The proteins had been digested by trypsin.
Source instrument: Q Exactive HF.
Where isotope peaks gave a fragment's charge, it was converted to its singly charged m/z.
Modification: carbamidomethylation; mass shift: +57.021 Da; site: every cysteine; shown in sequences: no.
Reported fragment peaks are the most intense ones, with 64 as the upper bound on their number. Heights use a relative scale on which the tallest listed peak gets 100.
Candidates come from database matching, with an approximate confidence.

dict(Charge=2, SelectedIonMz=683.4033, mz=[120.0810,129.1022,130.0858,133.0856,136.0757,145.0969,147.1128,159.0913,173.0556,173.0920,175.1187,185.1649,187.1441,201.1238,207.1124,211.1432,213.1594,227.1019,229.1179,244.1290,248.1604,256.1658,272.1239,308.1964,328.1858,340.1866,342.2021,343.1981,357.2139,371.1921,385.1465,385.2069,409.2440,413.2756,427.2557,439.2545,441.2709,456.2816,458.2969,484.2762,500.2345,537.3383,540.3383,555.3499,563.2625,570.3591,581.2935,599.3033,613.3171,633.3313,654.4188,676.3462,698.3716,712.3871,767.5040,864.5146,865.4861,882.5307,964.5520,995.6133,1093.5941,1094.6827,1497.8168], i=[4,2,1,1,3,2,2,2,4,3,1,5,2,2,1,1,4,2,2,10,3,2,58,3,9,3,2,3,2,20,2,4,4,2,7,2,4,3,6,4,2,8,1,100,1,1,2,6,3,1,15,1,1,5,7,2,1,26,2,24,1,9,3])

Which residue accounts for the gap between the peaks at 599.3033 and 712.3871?
A gap of 113.0838 fits leucine or isoleucine (L/I), residue mass 113.0841.

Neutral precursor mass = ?
Evaluating 2 × (m/z − 1.00728) gives 1364.792 Da.

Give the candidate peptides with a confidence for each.
DGVVLDLVPPLTK (near certain)

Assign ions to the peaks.
555.3499: y5; 272.1239: b3; 882.5307: y8; 995.6133: y9; 371.1921: b4; 654.4188: y6; 244.1290: a3; 1094.6827: y10; 328.1858: internal VLD; 537.3383: y5-H2O; 427.2557: internal VVLD; 767.5040: y7; 599.3033: b6; 458.2969: y4; 185.1649: internal VL-CO; 712.3871: b7; 441.2709: y4-NH3; 484.2762: b5; 173.0556: b2; 213.1594: internal VL; 409.2440: internal PPLT; 308.1964: internal PPL; 248.1604: y2; 456.2816: a5; 343.1981: a4; 229.1179: internal LD; 342.2021: internal LDL; 581.2935: b6-H2O; 256.1658: internal GVV; 147.1128: y1; 129.1022: y1-H2O; 864.5146: y8-H2O; 201.1238: internal LD-CO; 211.1432: internal PL; 130.0858: y1-NH3

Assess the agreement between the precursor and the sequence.
The error is +0.4 ppm relative to the theoretical m/z of 683.4030.

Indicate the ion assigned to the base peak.
m/z 555.3499 corresponds to y5, i.e. the last 5 residues (PPLTK), charge 1+.

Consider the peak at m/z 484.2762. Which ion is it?
The signal at m/z 484.2762 is annotated b5: the first 5 residues (DGVVL), charge 1+.

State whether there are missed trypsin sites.
None were missed.